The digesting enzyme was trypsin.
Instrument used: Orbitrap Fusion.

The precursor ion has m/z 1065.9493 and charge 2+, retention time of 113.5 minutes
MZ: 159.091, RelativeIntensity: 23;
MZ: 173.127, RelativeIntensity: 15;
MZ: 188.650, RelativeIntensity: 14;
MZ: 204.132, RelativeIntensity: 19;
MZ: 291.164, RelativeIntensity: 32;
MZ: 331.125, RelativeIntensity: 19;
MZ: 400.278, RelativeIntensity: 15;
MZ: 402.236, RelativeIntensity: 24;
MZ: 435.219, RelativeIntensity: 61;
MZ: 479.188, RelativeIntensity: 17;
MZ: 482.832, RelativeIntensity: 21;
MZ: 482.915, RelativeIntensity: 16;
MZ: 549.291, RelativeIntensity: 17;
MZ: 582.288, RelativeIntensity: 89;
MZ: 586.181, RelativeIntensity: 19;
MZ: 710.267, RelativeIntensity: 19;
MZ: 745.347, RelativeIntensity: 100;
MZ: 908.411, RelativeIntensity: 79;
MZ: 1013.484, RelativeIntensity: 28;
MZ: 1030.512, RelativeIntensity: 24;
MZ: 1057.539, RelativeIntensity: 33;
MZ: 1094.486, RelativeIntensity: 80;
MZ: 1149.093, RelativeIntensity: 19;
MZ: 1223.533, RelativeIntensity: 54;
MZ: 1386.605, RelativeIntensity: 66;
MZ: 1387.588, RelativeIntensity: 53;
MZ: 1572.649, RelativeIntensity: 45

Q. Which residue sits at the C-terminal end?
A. Residue: lysine (K).

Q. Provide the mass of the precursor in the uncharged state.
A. The m/z less the proton mass (1.00728), all multiplied by 2, is 2129.884 Da.

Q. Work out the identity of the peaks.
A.
204.132: y2 +GK
291.164: y3 +S
435.219: y5 +GS
582.288: y6 +F
745.347: y7 +Y
908.411: y8 +Y
1094.486: y9 +W
1223.533: y10 +E
1386.605: y11 +Y
1572.649: y13 +GE
331.125: int. TND
479.188: int. YEW
159.091: Imm-W

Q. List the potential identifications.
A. {"LTNDDGEYEWYYFGSSGK": 0.85, "none of these": 0.15}

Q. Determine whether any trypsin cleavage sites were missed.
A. Zero missed sites.

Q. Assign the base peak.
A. m/z 745.347 is identified as y7, representing the last 7 residues (YFGSSGK), charge 1+.

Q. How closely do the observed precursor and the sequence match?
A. Against the calculated m/z of 1065.9500, the error is -0.6 ppm.